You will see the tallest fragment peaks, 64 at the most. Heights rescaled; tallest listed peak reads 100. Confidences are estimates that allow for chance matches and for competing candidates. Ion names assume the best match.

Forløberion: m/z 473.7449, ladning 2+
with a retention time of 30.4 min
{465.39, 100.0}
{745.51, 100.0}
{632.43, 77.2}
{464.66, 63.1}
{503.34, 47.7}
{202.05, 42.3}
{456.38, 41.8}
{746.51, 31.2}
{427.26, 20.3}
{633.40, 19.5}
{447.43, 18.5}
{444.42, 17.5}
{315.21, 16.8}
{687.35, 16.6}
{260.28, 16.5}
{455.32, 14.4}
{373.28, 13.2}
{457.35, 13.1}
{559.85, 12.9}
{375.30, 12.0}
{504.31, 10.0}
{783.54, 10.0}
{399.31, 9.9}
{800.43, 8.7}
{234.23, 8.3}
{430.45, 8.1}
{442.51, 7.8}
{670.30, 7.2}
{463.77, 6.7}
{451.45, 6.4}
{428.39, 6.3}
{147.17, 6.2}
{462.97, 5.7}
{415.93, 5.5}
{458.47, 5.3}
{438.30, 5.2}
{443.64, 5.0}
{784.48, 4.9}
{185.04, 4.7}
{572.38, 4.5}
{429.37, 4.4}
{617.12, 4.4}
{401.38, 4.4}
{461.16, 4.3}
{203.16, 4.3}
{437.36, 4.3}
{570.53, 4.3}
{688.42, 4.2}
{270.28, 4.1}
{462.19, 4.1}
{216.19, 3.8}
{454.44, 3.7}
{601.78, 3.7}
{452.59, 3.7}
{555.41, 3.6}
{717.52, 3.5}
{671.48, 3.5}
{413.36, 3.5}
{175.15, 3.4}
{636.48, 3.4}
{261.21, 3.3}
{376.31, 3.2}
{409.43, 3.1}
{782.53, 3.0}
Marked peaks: y1 = 147.17, y2 = 260.28, y3 = 375.30, y4 = 503.34, y5 = 632.43, y6 = 745.51, y6²⁺ = 373.28, y7²⁺ = 430.45, b2 = 202.05, b3 = 315.21, b5 = 572.38, b6 = 687.35, b7 = 800.43, b2-NH3 = 185.04, b4-NH3 = 427.26, b6-NH3 = 670.30, precursor-H2O²⁺ = 464.66, y3 13C = 376.31, b4-NH3 13C = 428.39, y4 13C = 504.31, y5 13C = 633.40, b6-NH3 13C = 671.48, b6 13C = 688.42, y6 13C = 746.51
Suggested sequence: SNLEQDLK, 99%
Chemical formula: C39H67N11O16 | Precursor mass error: -1.6 ppm | Bond coverage: 7 of 7 | Observed mass: 945.475 Da

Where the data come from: The sample was prepared from Clostridioides difficile 050-P50-2011. Cells lysed by sonication in urea/thiourea/CHAPS buffer, acetone precipitation, SDS-PAGE with lanes cut into 10 slices, in-gel trypsin digestion; nanoLC (self-packed C18, 80 min acetic acid/acetonitrile gradient) on an Orbitrap Elite. Experimental condition: material: cells (cytoplasmic proteome); genotype: wild type; treatment: high iron; dose: 15 µM iron; time: exponential growth phase; medium: Clostridium difficile minimal medium (CDMM). Digestion protease: trypsin. MS/MS on LTQ Orbitrap Elite, fragmentation by CID. Fragment tolerance: 0.5 m/z.